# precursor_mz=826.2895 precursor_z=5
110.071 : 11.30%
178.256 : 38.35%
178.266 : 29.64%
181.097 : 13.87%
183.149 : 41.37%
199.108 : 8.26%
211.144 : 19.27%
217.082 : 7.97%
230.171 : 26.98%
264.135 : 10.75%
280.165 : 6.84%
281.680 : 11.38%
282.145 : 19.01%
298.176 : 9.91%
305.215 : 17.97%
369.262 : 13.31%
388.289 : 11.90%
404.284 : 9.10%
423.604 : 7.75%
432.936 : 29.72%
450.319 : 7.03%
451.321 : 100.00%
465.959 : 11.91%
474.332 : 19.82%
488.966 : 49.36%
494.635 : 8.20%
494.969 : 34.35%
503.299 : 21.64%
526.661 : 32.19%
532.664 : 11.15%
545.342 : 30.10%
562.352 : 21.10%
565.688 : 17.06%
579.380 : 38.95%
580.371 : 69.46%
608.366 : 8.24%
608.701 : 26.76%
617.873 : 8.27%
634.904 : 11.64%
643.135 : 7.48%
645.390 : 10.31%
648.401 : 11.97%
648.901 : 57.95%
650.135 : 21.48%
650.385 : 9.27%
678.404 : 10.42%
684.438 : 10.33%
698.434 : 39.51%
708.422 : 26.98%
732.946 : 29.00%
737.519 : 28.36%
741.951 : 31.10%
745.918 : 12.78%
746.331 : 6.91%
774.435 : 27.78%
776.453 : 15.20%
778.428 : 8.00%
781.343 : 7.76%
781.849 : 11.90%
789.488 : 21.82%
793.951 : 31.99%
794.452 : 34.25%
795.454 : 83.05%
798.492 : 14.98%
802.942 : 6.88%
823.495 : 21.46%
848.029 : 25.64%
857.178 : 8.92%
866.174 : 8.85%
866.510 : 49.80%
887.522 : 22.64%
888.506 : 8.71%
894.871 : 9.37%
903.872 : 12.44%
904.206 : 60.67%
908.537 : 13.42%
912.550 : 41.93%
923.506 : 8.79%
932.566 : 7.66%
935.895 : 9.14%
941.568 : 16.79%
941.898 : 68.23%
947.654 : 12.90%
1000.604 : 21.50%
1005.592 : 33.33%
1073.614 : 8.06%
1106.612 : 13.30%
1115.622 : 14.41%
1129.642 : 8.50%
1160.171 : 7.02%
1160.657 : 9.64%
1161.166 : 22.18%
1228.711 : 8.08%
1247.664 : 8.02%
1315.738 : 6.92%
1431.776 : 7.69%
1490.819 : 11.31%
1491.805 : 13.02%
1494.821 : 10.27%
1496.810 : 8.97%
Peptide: [TMTpro]-K[TMTpro]PLPDHVSIVEPK[TMTpro]DEILPTTPISEQK[TMTpro] (0.99)
Elemental formula: C163[13C]28H316N36[15N]8O54; Monoisotopic mass: 4126.4036 Da; Matched intensity: 63%; Cleavages seen: 19 of 25; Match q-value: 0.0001; Protein: Small ribosomal subunit protein uS3 (Rps3, P62908); Protein positions: 202-227; Neutral mass: 4126.411 Da
Fragment matches:
Imm-H 110.07
internal-PT-H2O 181.10
internal-PL-CO 183.15
internal-PT 199.11
internal-PL 211.14
internal-SE 217.08
internal-PIS-H2O 280.17
y2-NH3++ 281.68
internal-PIS 298.18
intact tag 305.22
b1++ 369.26
b6+++ 432.94
y1 451.32
b7+++ 465.96
b3++ 474.33
b8+++ 494.97
y6++ 503.30
b9+++ 532.66
y2-NH3 562.35
b10+++ 565.69
y2 579.38
b5++ 580.37
b11+++ 608.70
internal-PK[TMTpro]D 645.39
b6++ 648.90
b7++ 698.43
y3 708.42
b8-H2O++ 732.95
b1 737.52
b8++ 741.95
internal-EPK[TMTpro]D 774.44
y4-NH3 778.43
b9-H2O++ 789.49
y4 795.45
b9++ 798.49
b14+++ 823.50
b10++ 848.03
b15+++ 866.51
internal-PK[TMTpro]DEI 887.52
b16+++ 904.21
y5 908.54
b11++ 912.55
b17+++ 941.90
b3 947.65
internal-PK[TMTpro]DEIL 1000.60
y6 1005.59

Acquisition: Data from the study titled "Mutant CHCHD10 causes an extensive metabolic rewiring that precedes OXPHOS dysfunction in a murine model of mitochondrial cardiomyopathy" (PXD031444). The sample was sourced from Mus musculus. Experimental condition: material: heart. The protein sample was treated with trypsin for digestion. The instrument in this experiment was Orbitrap Fusion Lumos; ions were fragmented by HCD.